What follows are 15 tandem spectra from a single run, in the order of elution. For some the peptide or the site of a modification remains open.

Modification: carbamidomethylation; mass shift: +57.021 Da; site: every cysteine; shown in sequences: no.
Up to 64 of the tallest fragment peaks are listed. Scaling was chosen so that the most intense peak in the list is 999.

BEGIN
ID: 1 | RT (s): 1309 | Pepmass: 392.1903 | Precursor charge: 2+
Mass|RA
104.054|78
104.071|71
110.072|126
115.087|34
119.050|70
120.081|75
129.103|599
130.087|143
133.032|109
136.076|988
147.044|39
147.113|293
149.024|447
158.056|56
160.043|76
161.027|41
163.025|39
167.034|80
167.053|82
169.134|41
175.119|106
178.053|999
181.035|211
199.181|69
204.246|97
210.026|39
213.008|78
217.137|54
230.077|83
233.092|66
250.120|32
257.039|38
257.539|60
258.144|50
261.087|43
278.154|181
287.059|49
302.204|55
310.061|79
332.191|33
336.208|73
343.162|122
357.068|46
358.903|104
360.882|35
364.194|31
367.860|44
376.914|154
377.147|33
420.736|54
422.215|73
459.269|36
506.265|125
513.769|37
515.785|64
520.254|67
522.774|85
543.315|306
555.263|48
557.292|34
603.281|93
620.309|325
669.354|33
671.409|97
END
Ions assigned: nothing assigned
Sequence: not identified

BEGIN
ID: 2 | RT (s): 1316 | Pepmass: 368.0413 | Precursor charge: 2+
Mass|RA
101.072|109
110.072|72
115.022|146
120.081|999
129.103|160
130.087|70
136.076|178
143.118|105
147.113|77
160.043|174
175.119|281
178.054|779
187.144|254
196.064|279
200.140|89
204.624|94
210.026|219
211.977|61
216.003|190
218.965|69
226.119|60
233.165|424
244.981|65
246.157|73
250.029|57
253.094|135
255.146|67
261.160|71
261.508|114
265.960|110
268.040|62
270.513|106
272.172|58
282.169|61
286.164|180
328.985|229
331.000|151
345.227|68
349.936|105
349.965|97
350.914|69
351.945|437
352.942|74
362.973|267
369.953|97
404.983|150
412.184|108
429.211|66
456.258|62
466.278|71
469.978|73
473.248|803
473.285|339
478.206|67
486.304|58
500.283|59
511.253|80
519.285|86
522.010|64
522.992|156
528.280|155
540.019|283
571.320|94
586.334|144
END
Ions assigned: nothing assigned
Sequence: unassigned

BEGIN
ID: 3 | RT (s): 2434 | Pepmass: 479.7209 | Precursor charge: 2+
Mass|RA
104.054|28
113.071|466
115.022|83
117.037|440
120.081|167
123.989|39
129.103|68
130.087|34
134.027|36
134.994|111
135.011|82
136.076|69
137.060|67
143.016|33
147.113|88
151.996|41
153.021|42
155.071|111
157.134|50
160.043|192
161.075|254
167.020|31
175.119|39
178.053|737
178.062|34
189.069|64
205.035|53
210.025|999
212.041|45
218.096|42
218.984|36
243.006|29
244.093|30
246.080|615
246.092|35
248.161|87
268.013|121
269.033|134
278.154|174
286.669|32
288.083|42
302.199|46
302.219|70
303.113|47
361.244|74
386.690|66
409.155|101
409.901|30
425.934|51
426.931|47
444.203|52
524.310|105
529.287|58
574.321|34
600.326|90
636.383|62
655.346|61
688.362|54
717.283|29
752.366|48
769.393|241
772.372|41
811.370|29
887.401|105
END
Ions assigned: nothing assigned
Sequence: none found

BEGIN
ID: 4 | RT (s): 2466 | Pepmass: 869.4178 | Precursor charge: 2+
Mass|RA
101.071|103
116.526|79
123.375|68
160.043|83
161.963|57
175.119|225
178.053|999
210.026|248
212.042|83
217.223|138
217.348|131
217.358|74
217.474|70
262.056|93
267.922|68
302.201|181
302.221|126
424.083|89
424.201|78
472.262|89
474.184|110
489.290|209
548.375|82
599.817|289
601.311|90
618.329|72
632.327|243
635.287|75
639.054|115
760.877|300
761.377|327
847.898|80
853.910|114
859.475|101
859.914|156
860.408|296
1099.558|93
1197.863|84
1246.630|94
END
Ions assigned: nothing assigned
Sequence: none found

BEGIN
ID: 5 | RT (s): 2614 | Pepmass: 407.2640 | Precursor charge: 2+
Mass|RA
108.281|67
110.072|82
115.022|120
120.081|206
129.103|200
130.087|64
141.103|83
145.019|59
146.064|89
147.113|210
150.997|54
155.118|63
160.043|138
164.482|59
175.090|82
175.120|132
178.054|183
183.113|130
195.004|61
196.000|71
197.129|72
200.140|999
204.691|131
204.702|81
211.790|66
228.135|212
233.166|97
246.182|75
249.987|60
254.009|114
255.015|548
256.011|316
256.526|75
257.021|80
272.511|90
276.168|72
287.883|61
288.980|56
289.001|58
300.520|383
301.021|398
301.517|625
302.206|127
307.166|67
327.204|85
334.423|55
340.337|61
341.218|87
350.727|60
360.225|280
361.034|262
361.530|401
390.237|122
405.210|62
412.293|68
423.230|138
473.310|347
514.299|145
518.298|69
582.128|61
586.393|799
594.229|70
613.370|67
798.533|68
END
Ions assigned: 129.103 y1-H2O | 130.087 y1-NH3 | 147.113 y1 | 200.140 a2 | 228.135 b2 | 246.182 y2 | 327.204 internal LGGV | 341.218 b3 | 360.225 y4 | 473.310 y5 | 586.393 y6
Sequence: NIILGGVK (confidence 70%)

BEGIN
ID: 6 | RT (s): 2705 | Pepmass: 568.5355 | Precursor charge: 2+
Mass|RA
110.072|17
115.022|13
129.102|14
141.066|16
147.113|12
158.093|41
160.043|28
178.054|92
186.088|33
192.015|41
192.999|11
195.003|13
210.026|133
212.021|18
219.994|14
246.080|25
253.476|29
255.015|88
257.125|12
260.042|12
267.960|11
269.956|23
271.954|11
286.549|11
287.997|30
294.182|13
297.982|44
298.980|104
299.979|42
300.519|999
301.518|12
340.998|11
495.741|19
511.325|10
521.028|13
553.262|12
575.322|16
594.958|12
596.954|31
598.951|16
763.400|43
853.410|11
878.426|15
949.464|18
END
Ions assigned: nothing assigned
Sequence: no confident match
Several fragments fit a peptide of similar m/z: NAADPISGDFK, 2+, precursor 567.78. Ions: 147.113 y1 | 186.088 b2 | 257.125 b3 | 294.182 y2 | 553.262 y5 | 763.400 y7 | 878.426 y8 | 949.464 y9

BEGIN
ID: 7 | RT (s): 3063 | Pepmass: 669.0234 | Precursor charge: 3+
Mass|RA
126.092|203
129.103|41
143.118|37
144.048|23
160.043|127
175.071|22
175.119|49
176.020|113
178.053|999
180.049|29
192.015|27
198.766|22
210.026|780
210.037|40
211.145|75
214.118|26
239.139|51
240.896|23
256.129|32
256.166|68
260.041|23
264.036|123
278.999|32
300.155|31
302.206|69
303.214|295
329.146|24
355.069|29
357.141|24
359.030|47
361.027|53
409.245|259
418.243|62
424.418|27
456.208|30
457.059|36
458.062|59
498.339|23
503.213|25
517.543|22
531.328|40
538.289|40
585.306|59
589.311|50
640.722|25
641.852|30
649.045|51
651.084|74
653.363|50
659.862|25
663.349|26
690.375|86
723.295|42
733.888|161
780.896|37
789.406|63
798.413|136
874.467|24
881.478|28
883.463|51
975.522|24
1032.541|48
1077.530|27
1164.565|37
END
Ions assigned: nothing assigned
Sequence: no confident match

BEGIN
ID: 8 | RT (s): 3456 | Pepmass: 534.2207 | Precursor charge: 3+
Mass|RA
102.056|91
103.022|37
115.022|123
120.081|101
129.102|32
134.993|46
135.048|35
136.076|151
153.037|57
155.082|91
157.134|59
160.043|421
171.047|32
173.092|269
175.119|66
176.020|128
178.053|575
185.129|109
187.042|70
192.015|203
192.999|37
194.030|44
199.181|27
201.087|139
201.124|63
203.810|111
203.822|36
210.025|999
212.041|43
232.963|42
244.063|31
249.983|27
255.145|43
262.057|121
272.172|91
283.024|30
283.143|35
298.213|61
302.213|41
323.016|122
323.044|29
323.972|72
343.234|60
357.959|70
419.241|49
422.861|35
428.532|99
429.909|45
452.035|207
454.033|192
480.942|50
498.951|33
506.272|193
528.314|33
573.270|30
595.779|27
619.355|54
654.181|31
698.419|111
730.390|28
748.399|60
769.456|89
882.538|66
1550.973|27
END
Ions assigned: nothing assigned
Sequence: unidentified

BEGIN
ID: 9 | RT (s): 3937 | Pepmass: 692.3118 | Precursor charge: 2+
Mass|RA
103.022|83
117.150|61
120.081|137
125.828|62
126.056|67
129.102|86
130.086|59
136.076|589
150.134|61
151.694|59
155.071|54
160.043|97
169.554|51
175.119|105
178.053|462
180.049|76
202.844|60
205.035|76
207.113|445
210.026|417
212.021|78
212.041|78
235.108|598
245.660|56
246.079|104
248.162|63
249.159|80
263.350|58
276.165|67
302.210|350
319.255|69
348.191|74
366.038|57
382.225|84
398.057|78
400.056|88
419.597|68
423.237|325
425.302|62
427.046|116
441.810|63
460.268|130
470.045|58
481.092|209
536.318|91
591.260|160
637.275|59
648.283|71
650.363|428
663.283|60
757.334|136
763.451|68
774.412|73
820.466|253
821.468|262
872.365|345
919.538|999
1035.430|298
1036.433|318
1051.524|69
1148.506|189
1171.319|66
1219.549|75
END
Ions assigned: nothing assigned
Sequence: not identified

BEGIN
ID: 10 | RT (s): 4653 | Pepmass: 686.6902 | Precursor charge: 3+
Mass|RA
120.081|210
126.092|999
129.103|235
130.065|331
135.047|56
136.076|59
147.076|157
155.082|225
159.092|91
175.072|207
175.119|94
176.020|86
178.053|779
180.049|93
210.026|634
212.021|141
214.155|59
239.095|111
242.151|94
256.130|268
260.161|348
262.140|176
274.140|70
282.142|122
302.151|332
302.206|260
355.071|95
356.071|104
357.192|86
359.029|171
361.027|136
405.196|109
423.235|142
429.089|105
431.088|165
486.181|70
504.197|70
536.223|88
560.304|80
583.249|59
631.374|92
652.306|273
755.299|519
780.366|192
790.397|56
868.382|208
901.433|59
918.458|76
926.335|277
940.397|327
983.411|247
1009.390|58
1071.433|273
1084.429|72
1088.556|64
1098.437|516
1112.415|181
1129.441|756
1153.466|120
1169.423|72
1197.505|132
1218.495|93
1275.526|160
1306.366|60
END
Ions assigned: nothing assigned
Sequence: unassigned

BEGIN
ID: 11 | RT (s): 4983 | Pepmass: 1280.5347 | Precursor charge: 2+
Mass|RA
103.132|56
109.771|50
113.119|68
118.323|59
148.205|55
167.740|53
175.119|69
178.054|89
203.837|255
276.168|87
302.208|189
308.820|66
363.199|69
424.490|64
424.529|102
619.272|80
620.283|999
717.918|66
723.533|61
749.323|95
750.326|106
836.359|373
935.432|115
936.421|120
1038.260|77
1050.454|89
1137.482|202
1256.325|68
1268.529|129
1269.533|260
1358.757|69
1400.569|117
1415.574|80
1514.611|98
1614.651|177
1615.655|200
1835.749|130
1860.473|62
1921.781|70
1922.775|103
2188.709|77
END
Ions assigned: nothing assigned
Sequence: no peptide assigned

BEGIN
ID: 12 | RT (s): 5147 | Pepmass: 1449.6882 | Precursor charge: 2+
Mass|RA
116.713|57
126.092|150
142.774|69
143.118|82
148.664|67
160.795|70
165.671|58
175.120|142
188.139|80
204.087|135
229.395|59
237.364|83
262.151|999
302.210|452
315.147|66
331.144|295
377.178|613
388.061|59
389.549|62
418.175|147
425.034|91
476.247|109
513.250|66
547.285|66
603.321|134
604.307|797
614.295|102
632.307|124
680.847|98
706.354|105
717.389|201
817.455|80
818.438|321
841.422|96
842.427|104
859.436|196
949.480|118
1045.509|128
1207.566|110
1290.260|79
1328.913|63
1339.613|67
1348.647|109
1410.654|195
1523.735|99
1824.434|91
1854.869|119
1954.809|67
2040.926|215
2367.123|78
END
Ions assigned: nothing assigned
Sequence: not identified

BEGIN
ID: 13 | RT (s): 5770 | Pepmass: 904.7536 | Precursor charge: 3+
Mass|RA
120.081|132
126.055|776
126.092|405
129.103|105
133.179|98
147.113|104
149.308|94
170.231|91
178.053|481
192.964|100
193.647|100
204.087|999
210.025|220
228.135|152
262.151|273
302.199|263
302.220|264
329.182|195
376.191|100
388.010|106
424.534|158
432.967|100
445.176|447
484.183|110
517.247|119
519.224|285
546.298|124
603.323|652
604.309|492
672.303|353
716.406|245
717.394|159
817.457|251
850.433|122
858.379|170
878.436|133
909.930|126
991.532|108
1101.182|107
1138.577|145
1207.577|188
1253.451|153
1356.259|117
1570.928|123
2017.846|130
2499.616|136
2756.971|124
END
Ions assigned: nothing assigned
Sequence: no reliable match

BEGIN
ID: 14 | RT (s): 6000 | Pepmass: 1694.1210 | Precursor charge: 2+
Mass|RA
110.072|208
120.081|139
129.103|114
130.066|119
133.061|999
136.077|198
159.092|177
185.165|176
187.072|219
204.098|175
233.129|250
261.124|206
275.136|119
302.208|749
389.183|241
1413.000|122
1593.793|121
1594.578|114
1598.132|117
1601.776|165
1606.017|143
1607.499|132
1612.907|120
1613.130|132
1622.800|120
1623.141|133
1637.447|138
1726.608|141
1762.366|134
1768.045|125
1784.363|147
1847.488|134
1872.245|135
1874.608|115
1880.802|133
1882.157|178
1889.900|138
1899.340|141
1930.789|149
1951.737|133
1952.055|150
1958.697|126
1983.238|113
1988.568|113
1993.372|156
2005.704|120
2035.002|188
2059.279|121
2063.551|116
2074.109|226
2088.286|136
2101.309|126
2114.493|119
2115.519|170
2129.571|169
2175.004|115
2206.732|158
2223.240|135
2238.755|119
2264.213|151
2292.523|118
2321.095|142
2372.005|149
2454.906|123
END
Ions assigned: nothing assigned
Sequence: unidentified

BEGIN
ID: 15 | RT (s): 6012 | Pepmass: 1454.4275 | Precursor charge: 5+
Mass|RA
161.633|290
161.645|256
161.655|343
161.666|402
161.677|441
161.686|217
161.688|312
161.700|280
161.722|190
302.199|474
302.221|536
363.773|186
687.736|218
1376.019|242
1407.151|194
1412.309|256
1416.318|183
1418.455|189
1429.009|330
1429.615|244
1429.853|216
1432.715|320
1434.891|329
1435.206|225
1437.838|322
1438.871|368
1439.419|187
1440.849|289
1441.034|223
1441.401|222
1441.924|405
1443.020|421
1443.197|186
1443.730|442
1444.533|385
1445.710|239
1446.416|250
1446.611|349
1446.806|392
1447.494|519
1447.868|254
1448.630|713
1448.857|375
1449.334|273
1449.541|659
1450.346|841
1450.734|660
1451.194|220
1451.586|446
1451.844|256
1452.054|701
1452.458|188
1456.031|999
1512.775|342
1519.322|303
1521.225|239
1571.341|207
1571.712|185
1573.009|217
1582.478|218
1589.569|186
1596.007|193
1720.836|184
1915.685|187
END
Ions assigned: nothing assigned
Sequence: no peptide assigned

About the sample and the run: Sample from Homo sapiens. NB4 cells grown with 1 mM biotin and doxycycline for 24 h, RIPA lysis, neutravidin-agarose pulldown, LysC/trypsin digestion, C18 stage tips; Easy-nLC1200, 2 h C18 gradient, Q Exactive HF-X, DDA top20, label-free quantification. Sample conditions: strain: NB4; material: cells; extract: neutravidin pulldown of biotinylated proteins; method: BioID, label-free DDA, Q Exactive HF-X. The peptides result from digestion with trypsin. Tandem mass spectra were obtained by HCD.